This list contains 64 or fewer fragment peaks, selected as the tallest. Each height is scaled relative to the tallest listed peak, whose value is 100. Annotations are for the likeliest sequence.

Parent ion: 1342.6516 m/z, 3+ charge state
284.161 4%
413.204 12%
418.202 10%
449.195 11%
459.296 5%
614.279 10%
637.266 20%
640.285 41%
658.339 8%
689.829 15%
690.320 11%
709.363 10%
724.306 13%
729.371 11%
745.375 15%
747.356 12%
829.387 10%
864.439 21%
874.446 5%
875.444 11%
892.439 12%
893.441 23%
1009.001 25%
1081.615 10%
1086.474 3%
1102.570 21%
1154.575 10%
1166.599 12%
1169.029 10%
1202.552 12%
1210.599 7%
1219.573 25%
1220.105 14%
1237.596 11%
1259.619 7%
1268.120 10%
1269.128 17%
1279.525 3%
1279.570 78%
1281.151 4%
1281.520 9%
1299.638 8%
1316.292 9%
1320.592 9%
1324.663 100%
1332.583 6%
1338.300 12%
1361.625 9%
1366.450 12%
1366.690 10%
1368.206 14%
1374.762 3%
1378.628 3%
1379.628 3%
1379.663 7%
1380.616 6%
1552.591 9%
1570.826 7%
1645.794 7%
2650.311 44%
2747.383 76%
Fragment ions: 449.195 y3+ | 637.266 y5+ | 724.306 y6+ | 1279.570 y11+ | 640.285 y11++ | 1378.628 y12+ | 689.829 y12++ | 1169.029 y21++ | 1219.573 y22++ | 745.375 b8+ | 892.439 b9+ | 1102.570 b11+ | 2747.383 b27+ | 1361.625 y12-NH3+ | 284.161 b3-H2O+ | 874.446 b9-H2O+ | 1570.826 b16-H2O+ | 413.204 int(VPES) | 459.296 int(FVIV) | 1379.628 y12+ iso1
Possible peptides:
1. LSTDGGLTFPITLASNTPNDGSEFVIVPESIESSTNC[+57.0215]R: probable, 90%
PTMs: carbamidomethylation on C37; Calculated monoisotopic mass: 4024.9212 Da; Precursor error: +2.9 ppm; Matched intensity: 41%; Cleavages seen: 10 of 37; Organism: Flavobacterium johnsoniae; Measured neutral mass: 4024.933 Da

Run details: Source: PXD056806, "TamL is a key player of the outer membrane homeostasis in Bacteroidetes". Organism: Flavobacterium johnsoniae. Sample details: medium: CYE medium. Digestion: trypsin. Analysis was carried out on timsTOF Pro.